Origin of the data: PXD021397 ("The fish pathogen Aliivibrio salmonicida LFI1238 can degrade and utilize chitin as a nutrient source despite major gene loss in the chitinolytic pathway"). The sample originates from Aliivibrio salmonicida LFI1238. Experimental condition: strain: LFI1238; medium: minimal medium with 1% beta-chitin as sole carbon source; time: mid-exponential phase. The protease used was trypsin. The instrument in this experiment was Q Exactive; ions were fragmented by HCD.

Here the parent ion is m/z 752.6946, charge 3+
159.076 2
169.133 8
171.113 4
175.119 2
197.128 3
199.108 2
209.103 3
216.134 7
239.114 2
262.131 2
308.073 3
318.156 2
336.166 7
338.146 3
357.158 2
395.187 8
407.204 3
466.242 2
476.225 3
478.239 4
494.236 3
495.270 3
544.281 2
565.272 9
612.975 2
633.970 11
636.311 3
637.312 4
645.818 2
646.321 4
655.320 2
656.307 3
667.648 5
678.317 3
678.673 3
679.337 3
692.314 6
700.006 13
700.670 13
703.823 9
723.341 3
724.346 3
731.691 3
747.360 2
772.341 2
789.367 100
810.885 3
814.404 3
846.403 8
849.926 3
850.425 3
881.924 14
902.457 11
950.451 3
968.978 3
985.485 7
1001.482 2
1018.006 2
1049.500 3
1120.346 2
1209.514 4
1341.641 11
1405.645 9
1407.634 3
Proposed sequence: SAPTHAASKPVC[Carbamidomethyl]M[Oxidation]IPNC[Carbamidomethyl]AATR [near certain]
Mods: carbamidomethylation on C12, oxidation on M13 and carbamidomethylation on C17 | Chemical formula: C92H154N30O30S3 | Error: +0.5 ppm | Cleavages seen: 13 of 20 | From protein: Fumarate hydratase class I (VSAL_I1347, B6EKE8) | Position in protein: 272-292
Labelled peaks: 159.076: b2 | 169.133: PV-CO internal | 171.113: PT-CO internal | 175.119: y1 | 197.128: PV internal | 199.108: PT internal | 209.103: HA internal | 216.134: SK internal | 239.114: TH internal | 308.073: C[Carbamidomethyl]M[Oxidation] internal | 318.156: PTH-H2O internal | 336.166: PTH internal | 338.146: y6-NH3²⁺ | 357.158: PVC[Carbamidomethyl] internal | 395.187: y7²⁺ | 407.204: APTH internal | 466.242: a5 | 476.225: b5-H2O | 478.239: PTHAA internal | 494.236: b5 | 565.272: b6 | 636.311: b7 | 667.648: y18³⁺ | 692.314: y6 | 700.006: y19³⁺ | 723.341: b8 | 772.341: y7-NH3 | 789.367: y7 | 810.885: y14²⁺ | 814.404: y15-CH4SO²⁺ | 846.403: y15²⁺ | 849.926: y16-CH4SO²⁺ | 850.425: y16-CH4SO²⁺ M+1 | 881.924: y16²⁺ | 902.457: y8 | 950.451: y17²⁺ | 985.485: y9-CH4SO | 1209.514: y10 | 1341.641: y12-CH4SO | 1405.645: y12